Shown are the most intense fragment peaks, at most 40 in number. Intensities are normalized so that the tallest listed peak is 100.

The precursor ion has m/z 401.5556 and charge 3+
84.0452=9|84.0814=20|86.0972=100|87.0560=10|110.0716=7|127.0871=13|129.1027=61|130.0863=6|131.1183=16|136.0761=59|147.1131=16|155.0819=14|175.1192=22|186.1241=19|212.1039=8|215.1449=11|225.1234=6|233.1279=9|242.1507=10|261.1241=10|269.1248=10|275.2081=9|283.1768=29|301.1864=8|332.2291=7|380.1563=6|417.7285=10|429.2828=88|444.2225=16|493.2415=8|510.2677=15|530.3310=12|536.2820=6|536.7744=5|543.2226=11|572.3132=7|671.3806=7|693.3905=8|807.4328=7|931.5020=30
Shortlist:
#1 IQGPNYTPGKK | 0.99
Mods: none | Monoisotopic mass: 1201.6455 Da | Precursor error: -0.5 ppm | Backbone bonds with an ion: 8 of 10 | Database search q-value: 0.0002 | Protein: Elongation factor 2 (SMACR_00852, A0A8S9A7J5) | Position in protein: 414-424 | Neutral mass: 1201.645 Da | Stretches of unproven order: I1-Q2, G3-P4
Annotated peaks: {"84.0452": "imm Q-NH3", "84.0814": "imm K-NH3", "86.0972": "imm L/I", "87.0560": "imm N", "127.0871": "internal GP-CO", "129.1027": "y1-H2O+", "130.0863": "y1-NH3+", "136.0761": "imm Y", "147.1131": "y1+", "155.0819": "internal GP", "186.1241": "internal GK", "212.1039": "internal PN", "215.1449": "y4++", "225.1234": "b2-NH3+", "242.1507": "b2+", "269.1248": "internal GPN", "275.2081": "y2+", "283.1768": "internal PGK", "332.2291": "y3+", "429.2828": "y4+", "493.2415": "b5-NH3+", "510.2677": "b5+", "530.3310": "y5+", "536.2820": "y10-H2O++", "536.7744": "y10-NH3++", "693.3905": "y6+", "807.4328": "y7+"}

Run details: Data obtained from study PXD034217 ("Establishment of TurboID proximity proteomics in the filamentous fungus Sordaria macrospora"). Sample organism: Sordaria macrospora. Experimental condition: material: mycelium; medium: Sordaria Westergaard's medium with 50 nM biotin and 40 mg/L arginine; time: 4 days growth; treatment: biotin boost 10 µM, 30 min; extract: biotin affinity purification (Strep-Tactin). Protein cleavage by trypsin. Instrument = Q Exactive HF. Fragment m/z values are singly charged equivalents where a charge could be assigned, and as recorded otherwise.